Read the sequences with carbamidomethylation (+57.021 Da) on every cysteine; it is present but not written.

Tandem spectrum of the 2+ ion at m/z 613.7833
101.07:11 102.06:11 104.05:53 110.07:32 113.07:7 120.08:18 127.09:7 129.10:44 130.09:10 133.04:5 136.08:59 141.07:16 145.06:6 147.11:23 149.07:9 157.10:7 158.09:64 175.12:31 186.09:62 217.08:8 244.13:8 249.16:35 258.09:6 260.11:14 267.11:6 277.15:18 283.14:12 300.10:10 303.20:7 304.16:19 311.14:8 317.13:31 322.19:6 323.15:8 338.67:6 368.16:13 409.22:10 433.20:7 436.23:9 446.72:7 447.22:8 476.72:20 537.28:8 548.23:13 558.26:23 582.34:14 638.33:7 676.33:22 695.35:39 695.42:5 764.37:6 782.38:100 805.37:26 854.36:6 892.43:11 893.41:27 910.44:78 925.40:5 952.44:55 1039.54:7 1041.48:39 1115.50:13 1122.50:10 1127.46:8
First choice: NAMQSGTQSFR
Confidence: 99%
Modified residues: none
Molecular formula: C49H79N17O18S
Mass error: +0.9 ppm
Bonds covered: 9 of 10
Protein match: NADH dehydrogenase [ubiquinone] iron-sulfur protein 4, mitochondrial (LOC116296806, A0A6P8I6V3)
Precursor neutral mass: 1225.552 Da
Assignments:
101.07 11 Imm-Q
102.06 11 unassigned
104.05 53 Imm-M
110.07 32 unassigned
113.07 7 unassigned
120.08 18 Imm-F
127.09 7 unassigned
129.10 44 unassigned
130.09 10 unassigned
133.04 5 unassigned
136.08 59 unassigned
141.07 16 unassigned
145.06 6 int SG
147.11 23 unassigned
149.07 9 unassigned
157.10 7 unassigned
158.09 64 a2
175.12 31 y1
186.09 62 b2
217.08 8 unassigned
244.13 8 unassigned
249.16 35 unassigned
258.09 6 unassigned
260.11 14 int MQ
267.11 6 unassigned
277.15 18 unassigned
283.14 12 unassigned
300.10 10 b3-NH3
303.20 7 unassigned
304.16 19 unassigned
311.14 8 unassigned
317.13 31 b3
322.19 6 y2
323.15 8 unassigned
338.67 6 unassigned
368.16 13 unassigned
409.22 10 y3
433.20 7 unassigned
436.23 9 unassigned
446.72 7 y8-H2O++
447.22 8 unassigned
476.72 20 unassigned
537.28 8 y4
548.23 13 unassigned
558.26 23 unassigned
582.34 14 unassigned
638.33 7 y5
676.33 22 unassigned
695.35 39 y6
695.42 5 unassigned
764.37 6 y7-H2O
782.38 100 y7
805.37 26 unassigned
854.36 6 unassigned
892.43 11 y8-H2O
893.41 27 y8-NH3
910.44 78 y8
925.40 5 unassigned
952.44 55 unassigned
1039.54 7 unassigned
1041.48 39 y9
1115.50 13 unassigned
1122.50 10 unassigned
1127.46 8 unassigned

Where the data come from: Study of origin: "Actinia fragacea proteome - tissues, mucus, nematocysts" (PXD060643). The sample material stems from Actinia fragacea. Recorded for this sample: extract: SDT buffer protein extract, trypsin digest. The peptides come from proteins digested with trypsin. Spectra were recorded on Q Exactive HF using HCD fragmentation.